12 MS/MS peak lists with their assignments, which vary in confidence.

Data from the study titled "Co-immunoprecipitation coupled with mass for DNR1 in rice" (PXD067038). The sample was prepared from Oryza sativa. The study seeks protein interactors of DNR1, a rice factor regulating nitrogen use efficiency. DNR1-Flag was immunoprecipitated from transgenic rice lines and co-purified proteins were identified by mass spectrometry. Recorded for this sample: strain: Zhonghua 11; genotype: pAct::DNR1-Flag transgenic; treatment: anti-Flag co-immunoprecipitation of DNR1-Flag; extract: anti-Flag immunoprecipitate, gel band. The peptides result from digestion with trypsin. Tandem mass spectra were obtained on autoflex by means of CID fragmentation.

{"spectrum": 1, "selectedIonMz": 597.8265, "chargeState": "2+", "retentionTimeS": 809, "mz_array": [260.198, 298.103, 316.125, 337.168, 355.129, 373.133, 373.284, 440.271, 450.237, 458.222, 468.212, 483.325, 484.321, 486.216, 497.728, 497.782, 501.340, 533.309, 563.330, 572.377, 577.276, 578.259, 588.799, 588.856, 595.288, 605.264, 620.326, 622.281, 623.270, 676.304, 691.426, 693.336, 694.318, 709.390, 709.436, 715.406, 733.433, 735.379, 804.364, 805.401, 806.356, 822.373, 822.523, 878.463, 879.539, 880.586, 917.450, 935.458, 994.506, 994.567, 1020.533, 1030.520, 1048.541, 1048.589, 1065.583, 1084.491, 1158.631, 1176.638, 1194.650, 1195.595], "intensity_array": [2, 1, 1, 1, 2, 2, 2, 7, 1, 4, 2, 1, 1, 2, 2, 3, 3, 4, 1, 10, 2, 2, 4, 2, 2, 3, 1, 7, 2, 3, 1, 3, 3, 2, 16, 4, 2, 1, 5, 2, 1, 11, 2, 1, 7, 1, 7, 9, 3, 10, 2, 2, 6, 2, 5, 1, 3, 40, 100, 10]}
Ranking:
  EADGLHAQLLK | 99%
Peak annotations: 260.198 -> y(2)+; 373.284 -> y(3)+; 501.340 -> y(4)+; 572.377 -> y(5)+; 709.436 -> y(6)+; 822.523 -> y(7)+; 879.539 -> y(8)+; 440.271 -> y(8)++; 994.567 -> y(9)+; 497.782 -> y(9)++; 533.309 -> y(10)++; 373.133 -> b(4)+; 486.216 -> b(5)+; 623.270 -> b(6)+; 694.318 -> b(7)+; 822.373 -> b(8)+; 935.458 -> b(9)+; 1048.541 -> b(10)+; 484.321 -> y(4)-NH3+; 1048.589 -> y(10)-NH3+; 298.103 -> b(3)-H2O+; 355.129 -> b(4)-H2O+; 468.212 -> b(5)-H2O+; 605.264 -> b(6)-H2O+; 676.304 -> b(7)-H2O+; 804.364 -> b(8)-H2O+; 917.450 -> b(9)-H2O+; 1030.520 -> b(10)-H2O+; 458.222 -> a(5)+; 595.288 -> a(6)+; 1194.650 -> parent+

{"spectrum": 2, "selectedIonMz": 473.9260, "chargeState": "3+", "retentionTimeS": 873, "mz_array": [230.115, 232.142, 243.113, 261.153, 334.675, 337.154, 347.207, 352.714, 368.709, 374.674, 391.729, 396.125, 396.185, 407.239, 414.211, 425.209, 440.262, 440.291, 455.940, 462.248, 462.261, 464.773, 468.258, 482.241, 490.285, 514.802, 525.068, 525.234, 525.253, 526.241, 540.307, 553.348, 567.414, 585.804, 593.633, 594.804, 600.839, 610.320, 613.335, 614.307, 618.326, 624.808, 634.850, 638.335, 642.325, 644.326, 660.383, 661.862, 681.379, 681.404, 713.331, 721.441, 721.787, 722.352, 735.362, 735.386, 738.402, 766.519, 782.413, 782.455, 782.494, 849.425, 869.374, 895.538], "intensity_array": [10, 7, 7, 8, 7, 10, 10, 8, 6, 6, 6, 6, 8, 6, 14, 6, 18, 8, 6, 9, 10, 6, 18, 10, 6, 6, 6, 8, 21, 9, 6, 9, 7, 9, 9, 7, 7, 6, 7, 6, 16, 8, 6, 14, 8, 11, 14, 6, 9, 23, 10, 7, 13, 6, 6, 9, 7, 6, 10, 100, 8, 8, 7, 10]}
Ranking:
  PGAGNQITQLGHVK | 90%
Peak annotations: 440.262 -> y(4)+; 553.348 -> y(5)+; 681.404 -> y(6)+; 782.455 -> y(7)+; 391.729 -> y(7)++; 895.538 -> y(8)+; 661.862 -> y(13)++; 525.234 -> b(6)+; 638.335 -> b(7)+; 722.352 -> b(8)-NH3+; 849.425 -> b(9)-H2O+; 468.258 -> parent-NH3+++; 407.239 -> int LGHV

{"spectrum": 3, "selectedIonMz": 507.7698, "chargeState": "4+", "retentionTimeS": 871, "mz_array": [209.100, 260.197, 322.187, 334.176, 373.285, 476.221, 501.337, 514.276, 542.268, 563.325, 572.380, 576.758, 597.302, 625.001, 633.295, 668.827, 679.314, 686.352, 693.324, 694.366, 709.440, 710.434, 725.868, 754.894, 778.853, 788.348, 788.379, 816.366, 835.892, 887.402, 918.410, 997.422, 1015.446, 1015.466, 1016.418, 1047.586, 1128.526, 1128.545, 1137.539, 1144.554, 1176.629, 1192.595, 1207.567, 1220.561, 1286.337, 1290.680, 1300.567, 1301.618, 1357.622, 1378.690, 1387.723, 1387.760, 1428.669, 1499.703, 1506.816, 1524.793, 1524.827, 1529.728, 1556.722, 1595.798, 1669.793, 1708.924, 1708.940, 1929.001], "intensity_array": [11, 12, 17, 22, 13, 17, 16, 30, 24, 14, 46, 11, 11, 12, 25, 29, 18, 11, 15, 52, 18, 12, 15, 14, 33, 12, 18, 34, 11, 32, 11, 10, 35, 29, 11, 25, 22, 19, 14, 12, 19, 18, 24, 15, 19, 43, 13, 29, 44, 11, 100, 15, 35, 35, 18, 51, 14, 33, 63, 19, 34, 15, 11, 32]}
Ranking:
  VGYIAHPNEAD[Dehydrated]GLHAQLLK | 70%
  VGYIAHPNE[Dehydrated]ADGLHAQLLK | 15%
Localization is not certain.
Peak annotations, taking the likeliest candidate: 260.197 -> y(2)+; 373.285 -> y(3)+; 501.337 -> y(4)+; 572.380 -> y(5)+; 709.440 -> y(6)+; 1047.586 -> y(10)+; 1176.629 -> y(11)+; 1290.680 -> y(12)+; 1387.723 -> y(13)+; 694.366 -> y(13)++; 1524.793 -> y(14)+; 1595.798 -> y(15)+; 1708.924 -> y(16)+; 1929.001 -> y(18)+; 1301.618 -> b(13)-H2O+; 322.187 -> int IAH; 334.176 -> int GYI

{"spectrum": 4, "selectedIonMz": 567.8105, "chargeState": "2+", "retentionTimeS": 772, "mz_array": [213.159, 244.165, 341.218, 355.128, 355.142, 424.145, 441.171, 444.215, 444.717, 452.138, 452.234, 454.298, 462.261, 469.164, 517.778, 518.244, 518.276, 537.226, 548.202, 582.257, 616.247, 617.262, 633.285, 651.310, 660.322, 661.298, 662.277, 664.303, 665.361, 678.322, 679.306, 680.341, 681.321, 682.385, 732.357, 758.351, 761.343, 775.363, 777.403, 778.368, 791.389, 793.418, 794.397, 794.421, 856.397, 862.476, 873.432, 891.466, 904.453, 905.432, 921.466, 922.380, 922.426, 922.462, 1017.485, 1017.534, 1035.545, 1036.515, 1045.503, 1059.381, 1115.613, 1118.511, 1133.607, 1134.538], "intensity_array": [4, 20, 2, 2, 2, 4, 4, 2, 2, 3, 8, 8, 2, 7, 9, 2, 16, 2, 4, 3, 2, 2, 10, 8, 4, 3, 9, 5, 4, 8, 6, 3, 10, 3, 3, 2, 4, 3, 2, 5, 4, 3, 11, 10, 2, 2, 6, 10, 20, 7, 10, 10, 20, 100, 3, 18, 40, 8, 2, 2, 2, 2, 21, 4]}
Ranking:
  VLQEN[Ammonia-loss]NPIPK | 25%
  VLQENN[Ammonia-loss]PIPK | 25%
  VLQ[Ammonia-loss]ENNPIPK | 25%
Localization is not certain.
Peak annotations, taking the likeliest candidate: 244.165 -> y(2)+; 454.298 -> y(4)+; 665.361 -> y(6)+; 794.397 -> y(7)+; 922.462 -> y(8)+; 1035.545 -> y(9)+; 518.276 -> y(9)++; 213.159 -> b(2)+; 341.218 -> b(3)+; 681.321 -> b(6)+; 778.368 -> b(7)+; 904.453 -> y(8)-H2O+; 905.432 -> y(8)-NH3+; 1017.534 -> y(9)-H2O+; 761.343 -> b(7)-NH3+; 469.164 -> int QEN[Ammonia-loss]N

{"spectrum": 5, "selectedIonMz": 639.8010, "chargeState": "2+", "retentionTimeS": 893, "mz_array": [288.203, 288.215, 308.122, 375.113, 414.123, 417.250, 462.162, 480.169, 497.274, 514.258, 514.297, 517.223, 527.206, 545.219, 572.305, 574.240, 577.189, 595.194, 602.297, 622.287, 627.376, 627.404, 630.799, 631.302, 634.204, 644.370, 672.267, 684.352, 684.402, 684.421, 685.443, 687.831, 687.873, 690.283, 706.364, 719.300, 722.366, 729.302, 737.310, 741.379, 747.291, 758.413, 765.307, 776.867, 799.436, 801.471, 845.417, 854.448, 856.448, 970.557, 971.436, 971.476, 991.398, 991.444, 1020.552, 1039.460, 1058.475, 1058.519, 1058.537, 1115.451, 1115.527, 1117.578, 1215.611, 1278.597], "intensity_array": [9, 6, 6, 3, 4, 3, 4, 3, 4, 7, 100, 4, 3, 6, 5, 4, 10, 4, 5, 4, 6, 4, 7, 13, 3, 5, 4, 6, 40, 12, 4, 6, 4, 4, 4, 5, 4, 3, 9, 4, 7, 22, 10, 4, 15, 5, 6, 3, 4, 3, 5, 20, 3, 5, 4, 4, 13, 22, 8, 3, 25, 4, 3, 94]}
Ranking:
  YGSD[Carbamidomethyl]DGLPELR | 75%
Peak annotations: 288.203 -> y(2)+; 417.250 -> y(3)+; 514.297 -> y(4)+; 627.376 -> y(5)+; 684.402 -> y(6)+; 799.436 -> y(7)+; 971.476 -> y(8)+; 1058.519 -> y(9)+; 1115.527 -> y(10)+; 308.122 -> b(3)+; 480.169 -> b(4)+; 595.194 -> b(5)+; 765.307 -> b(7)+; 991.398 -> b(9)+; 497.274 -> y(4)-NH3+; 462.162 -> b(4)-H2O+; 577.189 -> b(5)-H2O+; 634.204 -> b(6)-H2O+; 747.291 -> b(7)-H2O+; 737.310 -> a(7)+; 630.799 -> parent-H2O++; 1278.597 -> parent+; 375.113 -> int SD[Carbamidomethyl]D

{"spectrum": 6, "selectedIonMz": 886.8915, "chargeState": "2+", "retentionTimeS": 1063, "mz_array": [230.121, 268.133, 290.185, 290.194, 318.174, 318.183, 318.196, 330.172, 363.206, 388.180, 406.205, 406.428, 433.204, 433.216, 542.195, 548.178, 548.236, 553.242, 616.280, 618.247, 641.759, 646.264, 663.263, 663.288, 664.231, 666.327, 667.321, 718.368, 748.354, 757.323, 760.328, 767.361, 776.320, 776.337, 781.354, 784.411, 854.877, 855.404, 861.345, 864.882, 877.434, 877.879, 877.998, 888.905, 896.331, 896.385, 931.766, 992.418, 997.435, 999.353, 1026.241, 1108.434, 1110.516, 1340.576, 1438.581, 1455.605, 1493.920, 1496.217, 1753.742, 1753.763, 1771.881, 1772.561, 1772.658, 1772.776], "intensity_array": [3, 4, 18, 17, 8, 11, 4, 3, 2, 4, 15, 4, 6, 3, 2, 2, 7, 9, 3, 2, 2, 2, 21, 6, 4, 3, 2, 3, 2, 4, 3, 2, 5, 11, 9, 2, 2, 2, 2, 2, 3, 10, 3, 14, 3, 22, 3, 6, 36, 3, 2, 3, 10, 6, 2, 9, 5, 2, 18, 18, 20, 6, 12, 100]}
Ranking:
  [Carbamidomethyl]-FLDDDLTDDIM[Oxidation]C[Carbamidomethyl]VK | 75%
Peak annotations: 406.205 -> y(3)+; 553.242 -> y(4)+; 666.327 -> y(5)+; 781.354 -> y(6)+; 896.385 -> y(7)+; 997.435 -> y(8)+; 1110.516 -> y(9)+; 1340.576 -> y(11)+; 1455.605 -> y(12)+; 318.183 -> b(2)+; 433.204 -> b(3)+; 548.236 -> b(4)+; 663.263 -> b(5)+; 776.337 -> b(6)+; 992.418 -> b(8)+; 1438.581 -> y(12)-NH3+; 290.185 -> a(2)+; 748.354 -> a(6)+; 877.879 -> parent-H2O++; 1772.776 -> parent+

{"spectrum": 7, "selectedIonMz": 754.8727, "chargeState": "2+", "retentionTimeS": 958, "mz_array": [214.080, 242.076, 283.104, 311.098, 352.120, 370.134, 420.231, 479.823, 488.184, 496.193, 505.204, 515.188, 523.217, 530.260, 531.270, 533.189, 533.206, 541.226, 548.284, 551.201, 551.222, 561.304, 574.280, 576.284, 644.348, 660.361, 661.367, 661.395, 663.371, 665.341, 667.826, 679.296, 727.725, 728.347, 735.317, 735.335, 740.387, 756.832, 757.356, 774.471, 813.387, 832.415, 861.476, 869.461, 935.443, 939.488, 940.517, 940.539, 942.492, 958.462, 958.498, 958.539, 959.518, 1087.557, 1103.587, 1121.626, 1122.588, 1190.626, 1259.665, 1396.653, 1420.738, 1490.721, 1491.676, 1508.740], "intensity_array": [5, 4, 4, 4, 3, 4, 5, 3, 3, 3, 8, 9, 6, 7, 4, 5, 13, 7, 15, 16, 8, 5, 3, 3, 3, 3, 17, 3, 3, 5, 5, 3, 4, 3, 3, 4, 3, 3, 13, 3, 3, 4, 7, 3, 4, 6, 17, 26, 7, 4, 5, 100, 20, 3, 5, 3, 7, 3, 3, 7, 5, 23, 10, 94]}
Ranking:
  SSGS[Dehydrated]SYPSLLQC[Carbamidomethyl]LK | 25%
  S[Dehydrated]SGSSYPSLLQC[Carbamidomethyl]LK | 25%
  SS[Dehydrated]GSSYPSLLQC[Carbamidomethyl]LK | 25%
  SSGSS[Dehydrated]YPSLLQC[Carbamidomethyl]LK | 15%
Localization is not certain.
Peak annotations, taking the likeliest candidate: 420.231 -> y(3)+; 548.284 -> y(4)+; 661.367 -> y(5)+; 861.476 -> y(7)+; 958.539 -> y(8)+; 561.304 -> y(9)++; 551.201 -> b(6)+; 531.270 -> y(4)-NH3+; 644.348 -> y(5)-NH3+; 940.539 -> y(8)-H2O+; 1103.587 -> y(9)-H2O+; 1190.626 -> y(10)-H2O+; 1259.665 -> y(11)-H2O+; 214.080 -> b(3)-H2O+; 283.104 -> b(4)-H2O+; 370.134 -> b(5)-H2O+; 533.206 -> b(6)-H2O+; 1508.740 -> parent+

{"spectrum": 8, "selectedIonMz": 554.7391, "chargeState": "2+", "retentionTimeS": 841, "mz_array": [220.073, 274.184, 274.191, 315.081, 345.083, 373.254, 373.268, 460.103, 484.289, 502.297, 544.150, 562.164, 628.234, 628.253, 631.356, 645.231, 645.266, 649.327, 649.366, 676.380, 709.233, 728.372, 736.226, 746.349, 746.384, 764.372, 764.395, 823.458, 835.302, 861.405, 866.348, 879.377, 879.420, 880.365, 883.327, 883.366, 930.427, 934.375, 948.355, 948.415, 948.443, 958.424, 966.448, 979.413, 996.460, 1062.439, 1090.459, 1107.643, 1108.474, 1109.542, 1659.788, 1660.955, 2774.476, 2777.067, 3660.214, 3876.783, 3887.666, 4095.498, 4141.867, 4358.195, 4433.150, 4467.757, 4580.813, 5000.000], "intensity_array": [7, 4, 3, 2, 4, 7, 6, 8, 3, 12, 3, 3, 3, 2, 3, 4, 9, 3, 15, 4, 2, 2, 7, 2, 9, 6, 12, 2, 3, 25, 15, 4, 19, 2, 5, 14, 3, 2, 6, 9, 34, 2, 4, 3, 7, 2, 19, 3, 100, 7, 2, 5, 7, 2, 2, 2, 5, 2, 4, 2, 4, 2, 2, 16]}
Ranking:
  C[Carbamidomethyl]S[Dehydrated]DDFEVVR | 60%
  C[Carbamidomethyl]SDD[Dehydrated]FEVVR | 15%
  C[Carbamidomethyl]SD[Dehydrated]DFEVVR | 15%
Localization is not certain.
Peak annotations, taking the likeliest candidate: 274.184 -> y(2)+; 373.254 -> y(3)+; 502.297 -> y(4)+; 649.366 -> y(5)+; 764.395 -> y(6)+; 879.420 -> y(7)+; 948.443 -> y(8)+; 345.083 -> b(3)+; 736.226 -> b(6)+; 835.302 -> b(7)+; 934.375 -> b(8)+; 484.289 -> y(4)-H2O+; 631.356 -> y(5)-H2O+; 746.384 -> y(6)-H2O+; 861.405 -> y(7)-H2O+; 930.427 -> y(8)-H2O+; 1108.474 -> parent+

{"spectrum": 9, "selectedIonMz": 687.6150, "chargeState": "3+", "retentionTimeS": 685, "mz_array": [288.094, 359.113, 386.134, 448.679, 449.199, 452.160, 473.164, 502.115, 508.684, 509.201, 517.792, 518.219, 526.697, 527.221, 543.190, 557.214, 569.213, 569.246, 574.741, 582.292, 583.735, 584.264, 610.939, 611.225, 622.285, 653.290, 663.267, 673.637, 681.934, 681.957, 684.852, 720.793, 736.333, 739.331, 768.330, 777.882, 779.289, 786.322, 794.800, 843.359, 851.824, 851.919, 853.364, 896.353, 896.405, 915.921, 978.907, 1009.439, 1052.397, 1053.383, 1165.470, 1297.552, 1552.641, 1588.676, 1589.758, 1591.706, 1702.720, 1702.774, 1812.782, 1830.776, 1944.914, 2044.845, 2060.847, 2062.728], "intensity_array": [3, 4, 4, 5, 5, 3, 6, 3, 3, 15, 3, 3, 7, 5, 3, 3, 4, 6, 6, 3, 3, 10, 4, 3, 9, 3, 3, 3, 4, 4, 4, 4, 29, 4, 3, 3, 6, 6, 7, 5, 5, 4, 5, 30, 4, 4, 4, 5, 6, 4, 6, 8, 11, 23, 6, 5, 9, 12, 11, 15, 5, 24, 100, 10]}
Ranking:
  DDQNPH[Carbamidomethyl]SSNIC[Carbamidomethyl]NISC[Carbamidomethyl]DK | 70%
Peak annotations: 509.201 -> y(4)+; 622.285 -> y(5)+; 736.333 -> y(6)+; 896.353 -> y(7)+; 448.679 -> y(7)++; 1009.439 -> y(8)+; 1297.552 -> y(11)+; 1588.676 -> y(13)+; 1702.720 -> y(14)+; 1830.776 -> y(15)+; 359.113 -> b(3)+; 473.164 -> b(4)+; 1052.397 -> b(9)+; 526.697 -> b(9)++; 1165.470 -> b(10)+; 663.267 -> b(11)++; 1552.641 -> b(13)+; 786.322 -> y(13)-NH3++; 843.359 -> y(14)-NH3++; 1812.782 -> y(15)-H2O+; 574.741 -> b(10)-NH3++; 681.934 -> parent-NH3+++

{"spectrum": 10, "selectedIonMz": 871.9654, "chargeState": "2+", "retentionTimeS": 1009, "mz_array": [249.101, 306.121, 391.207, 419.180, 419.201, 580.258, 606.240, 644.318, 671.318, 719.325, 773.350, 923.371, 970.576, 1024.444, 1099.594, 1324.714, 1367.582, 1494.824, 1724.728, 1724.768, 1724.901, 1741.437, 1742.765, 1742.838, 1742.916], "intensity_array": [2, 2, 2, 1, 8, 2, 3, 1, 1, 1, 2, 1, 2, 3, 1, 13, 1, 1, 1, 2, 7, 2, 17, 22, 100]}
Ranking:
  HQ[Ammonia-loss]GLPQEVLNENLLR | 40%
Peak annotations: 970.576 -> y(8)+; 1099.594 -> y(9)+; 1324.714 -> y(11)+; 1494.824 -> y(13)+; 249.101 -> b(2)+; 306.121 -> b(3)+; 419.201 -> b(4)+; 644.318 -> b(6)+; 773.350 -> b(7)+; 391.207 -> a(4)+; 1742.916 -> parent+

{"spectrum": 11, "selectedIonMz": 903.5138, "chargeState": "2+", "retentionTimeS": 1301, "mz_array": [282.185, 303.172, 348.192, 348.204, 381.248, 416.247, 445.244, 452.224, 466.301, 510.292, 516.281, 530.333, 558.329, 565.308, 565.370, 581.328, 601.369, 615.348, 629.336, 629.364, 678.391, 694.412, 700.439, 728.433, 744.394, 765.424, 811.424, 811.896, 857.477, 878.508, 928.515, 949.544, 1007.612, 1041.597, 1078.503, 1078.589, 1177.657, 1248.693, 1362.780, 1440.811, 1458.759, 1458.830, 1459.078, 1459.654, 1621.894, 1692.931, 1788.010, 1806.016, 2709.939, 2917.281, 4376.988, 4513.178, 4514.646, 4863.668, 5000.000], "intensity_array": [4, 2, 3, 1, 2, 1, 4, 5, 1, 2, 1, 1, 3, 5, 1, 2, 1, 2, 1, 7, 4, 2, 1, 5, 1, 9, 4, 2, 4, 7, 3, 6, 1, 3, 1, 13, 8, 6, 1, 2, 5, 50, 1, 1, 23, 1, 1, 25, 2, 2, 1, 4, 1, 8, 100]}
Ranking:
  [Carbamidomethyl]-VATAPAPARVSVLPASNK | 35%
Peak annotations: 348.192 -> y(3)+; 516.281 -> y(5)+; 629.364 -> y(6)+; 728.433 -> y(7)+; 1078.589 -> b(11)+; 1177.657 -> b(12)+; 694.412 -> b(14)++; 1458.830 -> b(15)+; 1440.811 -> b(15)-H2O+; 282.185 -> int LPA; 381.248 -> int VLPA

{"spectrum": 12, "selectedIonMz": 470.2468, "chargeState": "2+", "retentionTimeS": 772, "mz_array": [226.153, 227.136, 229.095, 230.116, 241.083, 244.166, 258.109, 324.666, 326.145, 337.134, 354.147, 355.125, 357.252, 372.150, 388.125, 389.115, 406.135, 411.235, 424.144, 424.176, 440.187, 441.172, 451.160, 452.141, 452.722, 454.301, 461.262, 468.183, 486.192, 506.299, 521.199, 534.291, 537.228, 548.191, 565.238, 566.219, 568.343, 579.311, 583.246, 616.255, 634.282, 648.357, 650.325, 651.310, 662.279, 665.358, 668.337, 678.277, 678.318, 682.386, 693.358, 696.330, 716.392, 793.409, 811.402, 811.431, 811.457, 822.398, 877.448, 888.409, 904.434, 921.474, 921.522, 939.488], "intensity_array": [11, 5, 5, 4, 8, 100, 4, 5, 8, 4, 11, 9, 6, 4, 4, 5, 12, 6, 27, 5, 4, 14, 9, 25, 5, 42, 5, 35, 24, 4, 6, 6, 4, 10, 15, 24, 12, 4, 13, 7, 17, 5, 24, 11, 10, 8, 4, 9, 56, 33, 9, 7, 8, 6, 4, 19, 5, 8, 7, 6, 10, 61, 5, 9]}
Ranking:
  QENNPIPK | 99%
Peak annotations: 244.166 -> y(2)+; 357.252 -> y(3)+; 454.301 -> y(4)+; 568.343 -> y(5)+; 682.386 -> y(6)+; 811.431 -> y(7)+; 258.109 -> b(2)+; 372.150 -> b(3)+; 486.192 -> b(4)+; 583.246 -> b(5)+; 696.330 -> b(6)+; 226.153 -> y(2)-H2O+; 227.136 -> y(2)-NH3+; 665.358 -> y(6)-NH3+; 793.409 -> y(7)-H2O+; 241.083 -> b(2)-NH3+; 355.125 -> b(3)-NH3+; 468.183 -> b(4)-H2O+; 565.238 -> b(5)-H2O+; 566.219 -> b(5)-NH3+; 678.318 -> b(6)-H2O+; 230.116 -> a(2)+; 668.337 -> a(6)+; 939.488 -> parent+; 326.145 -> int NNP